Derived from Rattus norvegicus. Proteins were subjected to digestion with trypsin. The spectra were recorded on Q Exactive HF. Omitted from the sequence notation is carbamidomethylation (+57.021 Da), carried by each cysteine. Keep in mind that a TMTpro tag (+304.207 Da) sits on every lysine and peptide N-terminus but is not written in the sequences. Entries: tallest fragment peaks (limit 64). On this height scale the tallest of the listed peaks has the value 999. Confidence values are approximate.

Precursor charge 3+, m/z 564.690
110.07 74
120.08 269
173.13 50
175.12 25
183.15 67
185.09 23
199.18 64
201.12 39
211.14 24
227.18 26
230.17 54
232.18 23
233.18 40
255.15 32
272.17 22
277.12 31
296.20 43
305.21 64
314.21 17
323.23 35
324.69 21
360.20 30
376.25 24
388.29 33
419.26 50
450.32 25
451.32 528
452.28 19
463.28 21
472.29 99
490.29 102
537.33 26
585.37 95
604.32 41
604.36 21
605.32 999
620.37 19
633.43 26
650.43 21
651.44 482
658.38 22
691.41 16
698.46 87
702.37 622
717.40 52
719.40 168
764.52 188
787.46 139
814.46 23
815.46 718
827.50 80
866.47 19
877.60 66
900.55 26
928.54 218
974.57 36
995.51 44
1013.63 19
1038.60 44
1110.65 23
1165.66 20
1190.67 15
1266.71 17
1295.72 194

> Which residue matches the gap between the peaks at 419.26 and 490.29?
Spacing 71.03 -> alanine (A), residue mass 71.04.

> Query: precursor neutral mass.
The expression (m/z − 1.00728) × 3 evaluates to 1691.048 Da.

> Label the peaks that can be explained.
* 451.32 = y1 +K
* 651.44 = y3 +SL
* 764.52 = y4 +I
* 877.60 = y5 +L
* 419.26 = b1 +N
* 490.29 = b2 +A
* 605.32 = b3 +D
* 702.37 = b4 +P
* 815.46 = b5 +I
* 928.54 = b6 +L
* 633.43 = y3-H2O
* 472.29 = b2-H2O
* 1110.65 = b8-H2O
* 787.46 = a5
* 900.55 = a6
* 173.13 = IS-CO internal
* 183.15 = PI-CO internal
* 199.18 = IL-CO internal
* 201.12 = IS internal
* 211.14 = PI internal
* 227.18 = IL internal
* 296.20 = LIS-H2O internal
* 314.21 = LIS internal
* 305.21 = cleaved tag

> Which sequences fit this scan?
NADPILISLK
ID confidence: firm

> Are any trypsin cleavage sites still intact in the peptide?
It has none.

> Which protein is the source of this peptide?
Coronin (Coro1c, A6J220), residues 382 to 391.